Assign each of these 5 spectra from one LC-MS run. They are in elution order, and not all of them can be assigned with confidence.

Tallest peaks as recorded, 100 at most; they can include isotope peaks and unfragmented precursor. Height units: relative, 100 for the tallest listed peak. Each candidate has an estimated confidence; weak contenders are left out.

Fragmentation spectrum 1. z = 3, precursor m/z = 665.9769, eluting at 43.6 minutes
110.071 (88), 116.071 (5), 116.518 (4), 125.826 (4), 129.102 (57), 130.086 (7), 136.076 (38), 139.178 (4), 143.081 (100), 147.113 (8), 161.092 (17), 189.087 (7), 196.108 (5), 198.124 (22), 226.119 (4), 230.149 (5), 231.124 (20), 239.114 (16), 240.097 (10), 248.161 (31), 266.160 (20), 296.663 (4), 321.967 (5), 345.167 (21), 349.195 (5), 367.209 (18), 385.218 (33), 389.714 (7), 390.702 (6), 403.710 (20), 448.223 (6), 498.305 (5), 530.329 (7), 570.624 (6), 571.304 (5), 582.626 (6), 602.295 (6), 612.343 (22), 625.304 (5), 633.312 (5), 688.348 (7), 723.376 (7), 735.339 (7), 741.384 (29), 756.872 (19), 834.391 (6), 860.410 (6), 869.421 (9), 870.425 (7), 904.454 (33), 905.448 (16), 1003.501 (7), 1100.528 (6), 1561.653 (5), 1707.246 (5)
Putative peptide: TSS(ph)KHKEDVYENLHTK
Probability: 0.85
Alternative assignments: TS(ph)SKHKEDVYENLHTK, 0.10
The site of the modification is ambiguous.
Modifications: phosphorylation on S3; Protein's organism: Homo sapiens
Peak labels (best match): 110.071 is imm. H; 116.071 is y(2)-NH3++; 129.102 is y(1)-H2O+; 130.086 is y(1)-NH3+; 136.076 is imm. Y; 147.113 is y(1)+; 161.092 is a(2)+; 189.087 is b(2)+; 230.149 is y(2)-H2O+; 239.114 is int(HT); 248.161 is y(2)+; 266.160 is int(KH); 367.209 is y(3)-H2O+; 385.218 is y(3)+; 390.702 is b(7)-H3PO4++; 448.223 is b(8)-H3PO4++; 498.305 is y(4)+; 612.343 is y(5)+; 633.312 is precursor-H3PO4+++; 688.348 is y(11)++; 723.376 is y(6)-H2O+; 741.384 is y(6)+; 756.872 is y(12)++; 904.454 is y(7)+; 1003.501 is y(8)+; 1100.528 is y(9)-H2O+

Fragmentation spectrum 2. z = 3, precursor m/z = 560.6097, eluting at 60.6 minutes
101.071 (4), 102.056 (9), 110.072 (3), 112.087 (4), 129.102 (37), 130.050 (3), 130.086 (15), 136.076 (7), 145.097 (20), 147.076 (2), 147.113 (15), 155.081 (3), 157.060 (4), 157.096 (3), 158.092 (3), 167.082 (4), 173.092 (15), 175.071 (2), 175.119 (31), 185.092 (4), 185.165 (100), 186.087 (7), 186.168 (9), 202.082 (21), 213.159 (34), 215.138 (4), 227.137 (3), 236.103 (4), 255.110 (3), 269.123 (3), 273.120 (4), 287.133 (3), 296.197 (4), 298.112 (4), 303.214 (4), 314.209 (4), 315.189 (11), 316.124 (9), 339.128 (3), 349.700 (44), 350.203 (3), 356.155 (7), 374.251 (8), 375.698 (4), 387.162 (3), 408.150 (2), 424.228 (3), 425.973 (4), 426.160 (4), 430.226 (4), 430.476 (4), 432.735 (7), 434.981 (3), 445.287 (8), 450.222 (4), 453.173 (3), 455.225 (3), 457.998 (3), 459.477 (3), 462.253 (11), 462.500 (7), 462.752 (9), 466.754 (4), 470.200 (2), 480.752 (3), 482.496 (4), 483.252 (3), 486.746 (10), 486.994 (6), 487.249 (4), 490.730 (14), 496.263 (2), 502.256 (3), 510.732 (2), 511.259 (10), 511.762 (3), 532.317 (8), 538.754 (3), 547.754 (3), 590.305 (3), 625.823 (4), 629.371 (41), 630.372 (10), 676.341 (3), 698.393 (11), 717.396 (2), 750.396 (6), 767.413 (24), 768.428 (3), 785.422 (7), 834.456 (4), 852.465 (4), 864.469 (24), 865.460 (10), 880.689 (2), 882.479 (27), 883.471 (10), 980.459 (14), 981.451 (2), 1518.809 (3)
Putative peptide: VLTANSNPSS(ph)PSAAKR
Probability: 0.98
Modifications: phosphorylation on S10; Protein's organism: Homo sapiens
Peak labels: 112.087 is imm. R-NH3; 145.097 is int(TA-CO); 155.081 is int(TA-H2O); 157.096 is int(PS-CO); 158.092 is y(1)-NH3+; 167.082 is int(PS-H2O); 173.092 is int(TA); 175.119 is y(1)+; 185.092 is int(PS); 185.165 is a(2)+; 186.087 is int(AN); 186.168 is a(2)+ M+1; 202.082 is int(NS); 213.159 is b(2)+; 215.138 is int(LT); 255.110 is int(ANS-H2O); 269.123 is int(TAN-H2O); 273.120 is int(ANS); 287.133 is int(TAN); 296.197 is b(3)-H2O+; 298.112 is int(NSN-H2O); 303.214 is y(2)+; 314.209 is b(3)+; 315.189 is y(6)++; 316.124 is int(NSN); 349.700 is y(7)-H3PO4++; 350.203 is y(7)-H3PO4++ M+1; 374.251 is y(3)+; 387.162 is int(ANSN); 445.287 is y(4)+; 490.730 is y(9)++; 532.317 is y(5)+; 547.754 is y(10)++; 629.371 is y(6)+; 630.372 is y(6)+ M+1; 698.393 is y(7)-H3PO4+; 785.422 is y(8)-H3PO4+; 882.479 is y(9)-H3PO4+; 980.459 is y(9)+

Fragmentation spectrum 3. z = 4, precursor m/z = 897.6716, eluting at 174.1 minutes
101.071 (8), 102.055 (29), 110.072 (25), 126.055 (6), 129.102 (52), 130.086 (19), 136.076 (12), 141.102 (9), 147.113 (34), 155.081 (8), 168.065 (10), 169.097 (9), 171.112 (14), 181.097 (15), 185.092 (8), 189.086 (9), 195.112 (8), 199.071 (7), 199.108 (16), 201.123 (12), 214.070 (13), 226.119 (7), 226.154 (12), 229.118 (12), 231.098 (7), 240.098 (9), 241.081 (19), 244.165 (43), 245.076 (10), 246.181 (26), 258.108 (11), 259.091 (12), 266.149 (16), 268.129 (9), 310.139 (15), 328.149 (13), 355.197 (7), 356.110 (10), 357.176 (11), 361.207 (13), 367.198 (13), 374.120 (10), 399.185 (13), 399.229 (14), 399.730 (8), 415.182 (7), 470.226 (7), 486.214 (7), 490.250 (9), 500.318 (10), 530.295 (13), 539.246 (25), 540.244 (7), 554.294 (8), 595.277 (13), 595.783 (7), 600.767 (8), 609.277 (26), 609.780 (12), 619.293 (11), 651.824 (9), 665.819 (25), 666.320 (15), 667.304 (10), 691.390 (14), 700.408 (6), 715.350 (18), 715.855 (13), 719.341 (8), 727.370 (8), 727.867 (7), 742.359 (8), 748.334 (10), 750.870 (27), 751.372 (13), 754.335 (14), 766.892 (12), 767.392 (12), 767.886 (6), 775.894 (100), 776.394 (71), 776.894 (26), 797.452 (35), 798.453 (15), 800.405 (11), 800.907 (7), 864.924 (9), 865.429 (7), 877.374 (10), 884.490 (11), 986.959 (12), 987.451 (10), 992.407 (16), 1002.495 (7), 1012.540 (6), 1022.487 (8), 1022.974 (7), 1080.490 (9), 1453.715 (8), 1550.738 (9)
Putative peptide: TSSVVEEHFQASVS(ph)PTEAAPPATGDQSPGLGTQPK
Probability: 0.35
Alternative assignments: TSS(ph)VVEEHFQASVSPTEAAPPATGDQSPGLGTQPK, 0.25; TSSVVEEHFQAS(ph)VSPTEAAPPATGDQSPGLGTQPK, 0.25
The site of the modification is ambiguous.
Protein's organism: Homo sapiens
Peak labels (best match): 101.071 is imm. Q; 102.055 is imm. E; 110.072 is imm. H; 129.102 is y(1)-H2O+; 130.086 is y(1)-NH3+; 147.113 is y(1)+; 189.086 is b(2)+; 226.154 is y(2)-H2O+; 244.165 is y(2)+; 258.108 is b(3)-H2O+; 266.149 is int(APP); 310.139 is int(PTE-H2O); 328.149 is int(PTE); 355.197 is y(3)-NH3+; 357.176 is b(4)-H2O+; 367.198 is int(PPAT); 399.185 is int(PTEA); 399.229 is y(8)++; 399.730 is y(8)++ M+1; 470.226 is int(PTEAA); 530.295 is y(5)+; 539.246 is int(PPATGD); 540.244 is int(PPATGD) M+1; 554.294 is int(PGLGTQ); 700.408 is y(7)+; 727.370 is y(15)++; 727.867 is y(15)++ M+1; 766.892 is y(16)-H2O++; 767.392 is y(16)-H2O++ M+1; 767.886 is y(16)-H2O++ M+2; 775.894 is y(16)++; 776.394 is y(16)++ M+1; 776.894 is y(16)++ M+2; 797.452 is y(8)+; 798.453 is y(8)+ M+1; 884.490 is y(9)+; 1012.540 is y(10)+; 1453.715 is y(15)+

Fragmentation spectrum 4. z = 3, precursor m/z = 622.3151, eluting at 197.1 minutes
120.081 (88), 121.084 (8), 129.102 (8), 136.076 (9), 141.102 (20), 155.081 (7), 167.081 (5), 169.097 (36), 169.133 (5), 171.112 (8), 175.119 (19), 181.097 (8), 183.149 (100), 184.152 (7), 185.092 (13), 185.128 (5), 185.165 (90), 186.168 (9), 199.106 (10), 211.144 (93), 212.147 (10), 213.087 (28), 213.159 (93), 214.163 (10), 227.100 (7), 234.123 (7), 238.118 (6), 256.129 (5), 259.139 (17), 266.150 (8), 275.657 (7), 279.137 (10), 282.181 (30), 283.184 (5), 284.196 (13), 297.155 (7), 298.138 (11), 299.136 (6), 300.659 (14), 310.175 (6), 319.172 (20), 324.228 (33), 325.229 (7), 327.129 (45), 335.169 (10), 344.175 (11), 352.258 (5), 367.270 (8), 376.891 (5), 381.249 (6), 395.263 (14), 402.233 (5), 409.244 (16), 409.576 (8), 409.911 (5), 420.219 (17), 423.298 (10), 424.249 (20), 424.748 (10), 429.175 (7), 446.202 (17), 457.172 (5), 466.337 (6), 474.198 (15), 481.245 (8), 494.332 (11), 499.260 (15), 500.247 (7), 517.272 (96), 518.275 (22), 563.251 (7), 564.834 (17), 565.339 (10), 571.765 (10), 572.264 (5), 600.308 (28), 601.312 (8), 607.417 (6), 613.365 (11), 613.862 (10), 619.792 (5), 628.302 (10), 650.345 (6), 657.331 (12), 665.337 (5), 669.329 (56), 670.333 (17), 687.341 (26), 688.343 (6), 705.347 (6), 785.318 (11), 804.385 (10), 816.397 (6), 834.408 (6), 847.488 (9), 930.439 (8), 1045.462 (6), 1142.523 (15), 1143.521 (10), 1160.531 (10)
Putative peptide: VLAPILPDNFST(ph)PTGSR
Probability: 0.98
Modifications: phosphorylation on T12; Protein's organism: Homo sapiens
Peak labels: 120.081 is imm. F; 121.084 is imm. F M+1; 175.119 is y(1)+; 185.165 is a(2)+; 186.168 is a(2)+ M+1; 213.159 is b(2)+; 214.163 is b(2)+ M+1; 238.118 is int(PTG-H2O); 256.129 is int(PTG); 259.139 is y(5)++; 282.181 is int(LAP); 283.184 is int(LAP) M+1; 284.196 is b(3)+; 300.659 is y(6)-H3PO4++; 319.172 is y(3)+; 324.228 is int(PIL); 325.229 is int(PIL) M+1; 327.129 is int(PDN); 344.175 is y(7)-H3PO4++; 381.249 is b(4)+; 395.263 is int(LAPI); 420.219 is y(4)+; 466.337 is a(5)+; 474.198 is int(PDNF); 494.332 is b(5)+; 499.260 is y(5)-H2O+; 500.247 is y(5)-NH3+; 517.272 is y(5)+; 518.275 is y(5)+ M+1; 600.308 is y(6)-H3PO4+; 601.312 is y(6)-H3PO4+ M+1; 607.417 is b(6)+; 650.345 is int(PILPDN); 687.341 is y(7)-H3PO4+; 688.343 is y(7)-H3PO4+ M+1; 785.318 is y(7)+; 834.408 is y(8)-H3PO4+; 1160.531 is y(11)-H3PO4+

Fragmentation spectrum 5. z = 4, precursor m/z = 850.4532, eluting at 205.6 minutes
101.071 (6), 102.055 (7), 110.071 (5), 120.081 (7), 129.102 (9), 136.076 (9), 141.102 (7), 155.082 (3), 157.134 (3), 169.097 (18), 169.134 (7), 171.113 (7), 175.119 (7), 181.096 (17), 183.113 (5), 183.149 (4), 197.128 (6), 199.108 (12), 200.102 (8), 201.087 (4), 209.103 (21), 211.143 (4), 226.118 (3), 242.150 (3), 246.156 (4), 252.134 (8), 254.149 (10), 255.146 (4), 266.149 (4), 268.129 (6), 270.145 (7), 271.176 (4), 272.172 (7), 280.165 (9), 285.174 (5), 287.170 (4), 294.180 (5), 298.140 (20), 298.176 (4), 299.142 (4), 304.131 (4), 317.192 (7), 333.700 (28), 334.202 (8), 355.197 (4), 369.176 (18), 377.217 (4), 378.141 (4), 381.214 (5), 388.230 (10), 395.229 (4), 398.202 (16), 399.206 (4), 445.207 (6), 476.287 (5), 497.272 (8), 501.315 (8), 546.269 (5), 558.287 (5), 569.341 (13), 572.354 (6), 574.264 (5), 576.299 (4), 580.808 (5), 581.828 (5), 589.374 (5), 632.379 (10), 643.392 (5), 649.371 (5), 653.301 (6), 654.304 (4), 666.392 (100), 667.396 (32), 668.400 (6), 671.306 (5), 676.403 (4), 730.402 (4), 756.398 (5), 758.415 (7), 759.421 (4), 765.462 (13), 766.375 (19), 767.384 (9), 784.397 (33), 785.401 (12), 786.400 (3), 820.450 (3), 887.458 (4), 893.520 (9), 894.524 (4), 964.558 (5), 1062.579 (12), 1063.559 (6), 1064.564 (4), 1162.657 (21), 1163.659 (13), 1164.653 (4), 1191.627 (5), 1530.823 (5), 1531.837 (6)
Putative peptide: HAPTYTIPLS(ph)PVLSPTLPAEAPTAQVPPSLPR
Probability: 0.85
Modifications: phosphorylation on S10; Protein's organism: Homo sapiens
Peak labels: 101.071 is imm. Q; 102.055 is imm. E; 110.071 is imm. H; 136.076 is imm. Y; 141.102 is int(AP-CO); 169.097 is int(AP); 169.134 is int(PV-CO); 171.113 is int(PT-CO); 175.119 is y(1)+; 181.096 is int(PT-H2O); 183.149 is int(IP-CO); 197.128 is int(PV); 199.108 is int(PT); 200.102 is int(AQ); 201.087 is int(AE); 209.103 is b(2)+; 211.143 is int(IP); 252.134 is int(APT-H2O); 255.146 is y(2)-NH3+; 270.145 is int(APT); 272.172 is y(2)+; 280.165 is int(LSP-H2O); 285.174 is y(5)++; 294.180 is int(VPP); 298.140 is int(PAE); 298.176 is int(LSP); 299.142 is int(PAE) M+1; 333.700 is y(6)++; 334.202 is y(6)++ M+1; 369.176 is int(PAEA); 378.141 is int(PLS(ph)); 381.214 is int(VPPS); 395.229 is int(PPSL); 398.202 is int(PTAQ); 399.206 is int(PTAQ) M+1; 497.272 is int(PTAQV); 569.341 is y(5)+; 574.264 is int(PLS(ph)PV); 576.299 is int(PTYTI); 580.808 is b(11)-H3PO4++; 581.828 is y(11)++; 649.371 is y(6)-NH3+; 653.301 is b(6)-H2O+; 654.304 is b(6)-H2O+ M+1; 666.392 is y(6)+; 667.396 is y(6)+ M+1; 668.400 is y(6)+ M+2; 730.402 is b(14)-H3PO4++; 756.398 is a(7)+; 765.462 is y(7)+; 784.397 is b(7)+; 785.401 is b(7)+ M+1; 786.400 is b(7)+ M+2; 893.520 is y(8)+; 894.524 is y(8)+ M+1; 964.558 is y(9)+; 1062.579 is y(21)-NH3++; 1063.559 is b(10)-H3PO4+; 1064.564 is b(10)-H3PO4+ M+1; 1162.657 is y(11)+; 1163.659 is y(11)+ M+1; 1164.653 is y(11)+ M+2; 1530.823 is y(15)+; 1531.837 is y(15)+ M+1

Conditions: The biological source of the sample is Homo sapiens. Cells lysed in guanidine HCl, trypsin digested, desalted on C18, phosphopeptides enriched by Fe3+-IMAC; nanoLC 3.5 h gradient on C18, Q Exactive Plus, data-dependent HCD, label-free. Conditions of this sample: health: multiple myeloma; strain: AMO-1; extract: phosphopeptide enrichment (Fe3+-IMAC). Digestion was done with trypsin. Which instrument and fragmentation? Q Exactive Plus and HCD.